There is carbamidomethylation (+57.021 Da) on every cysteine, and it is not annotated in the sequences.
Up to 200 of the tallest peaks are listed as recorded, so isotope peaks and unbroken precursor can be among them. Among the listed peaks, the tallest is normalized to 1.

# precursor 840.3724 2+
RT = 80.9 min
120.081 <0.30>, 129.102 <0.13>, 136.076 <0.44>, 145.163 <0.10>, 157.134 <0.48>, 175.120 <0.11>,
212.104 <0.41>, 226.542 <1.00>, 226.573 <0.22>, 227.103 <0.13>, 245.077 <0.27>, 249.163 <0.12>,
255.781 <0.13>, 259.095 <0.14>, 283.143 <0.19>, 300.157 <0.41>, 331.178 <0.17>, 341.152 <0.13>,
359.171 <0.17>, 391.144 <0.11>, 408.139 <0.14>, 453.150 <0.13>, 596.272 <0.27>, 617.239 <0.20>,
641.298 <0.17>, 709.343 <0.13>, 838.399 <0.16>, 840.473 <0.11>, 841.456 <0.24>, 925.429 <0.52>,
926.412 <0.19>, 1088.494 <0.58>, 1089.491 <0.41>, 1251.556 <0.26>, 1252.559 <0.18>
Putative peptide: AIDEYYSEIFCGGR
Match confidence: 99%
Mods: only the fixed ones
Chemical formula: C74H106N18O25S
Precursor error: +0.3 ppm
Share of listed intensity explained: 51%
Bonds covered: 8 of 13
Order taken from the database: A1-D3, F10-G13
Labelled peaks: 120.081: imm. F | 136.076: imm. Y | 157.134: a2 | 175.120: y1 | 245.077: int DE | 300.157: b3 | 596.272: y5 | 709.343: y6 | 838.399: y7 | 925.429: y8 | 1088.494: y9 | 1089.491: y9 iso1 | 1251.556: y10 | 1252.559: y10 iso1

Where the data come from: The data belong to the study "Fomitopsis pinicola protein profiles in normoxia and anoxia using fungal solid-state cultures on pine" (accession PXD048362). Sample source (organism): Fomitopsis pinicola. For digestion, trypsin was used. What were the spectra measured on? Orbitrap Exploris 480.